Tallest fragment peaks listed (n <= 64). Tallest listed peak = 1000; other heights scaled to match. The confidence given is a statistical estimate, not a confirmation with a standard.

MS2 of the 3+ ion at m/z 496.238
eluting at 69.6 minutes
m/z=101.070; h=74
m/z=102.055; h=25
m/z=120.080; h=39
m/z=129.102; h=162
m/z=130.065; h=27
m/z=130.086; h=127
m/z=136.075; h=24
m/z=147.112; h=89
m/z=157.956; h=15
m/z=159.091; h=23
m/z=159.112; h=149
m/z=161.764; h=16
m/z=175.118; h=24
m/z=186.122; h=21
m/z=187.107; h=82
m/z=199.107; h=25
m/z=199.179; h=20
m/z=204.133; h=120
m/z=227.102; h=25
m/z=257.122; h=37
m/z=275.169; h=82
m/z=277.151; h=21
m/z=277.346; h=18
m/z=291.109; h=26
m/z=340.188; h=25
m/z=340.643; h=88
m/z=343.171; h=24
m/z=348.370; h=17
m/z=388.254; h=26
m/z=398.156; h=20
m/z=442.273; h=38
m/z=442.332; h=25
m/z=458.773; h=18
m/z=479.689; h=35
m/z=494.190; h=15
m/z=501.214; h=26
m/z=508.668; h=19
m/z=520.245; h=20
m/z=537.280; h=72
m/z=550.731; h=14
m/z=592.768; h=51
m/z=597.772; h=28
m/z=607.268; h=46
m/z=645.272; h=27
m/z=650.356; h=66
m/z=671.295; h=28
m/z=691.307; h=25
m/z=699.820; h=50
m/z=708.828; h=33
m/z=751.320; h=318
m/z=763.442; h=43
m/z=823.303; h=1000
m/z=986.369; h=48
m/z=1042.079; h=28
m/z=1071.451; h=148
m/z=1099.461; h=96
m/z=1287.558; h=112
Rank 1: AGQQWVDYLLAGK, carrying a calcium ion in place of two protons (+37.947 Da) at an undetermined site
How sure: 90%
Also possible: n/a
Protein: 5'-Nucleotidase C-terminal domain-containing protein (HMPREF9195_01411, A0AA87NRB0)
Protein positions: 213-225
Fragment annotation:
- 101.07: a2
- 129.10: y1-H2O
- 130.09: y1-NH3
- 136.08: imm Y
- 147.11: y1
- 159.09: imm W
- 186.12: y2-H2O
- 187.11: y2-NH3
- 204.13: y2
- 257.12: b3
- 275.17: y3
- 388.25: y4
- 699.82: y12-NH3 2+
- 823.30: b7
- 986.37: b8
- 1071.45: a9
- 1099.46: b9

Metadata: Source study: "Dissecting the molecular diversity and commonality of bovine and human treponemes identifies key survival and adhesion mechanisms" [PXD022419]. Enzyme used for proteolysis: trypsin. What were the spectra measured on? Q Exactive.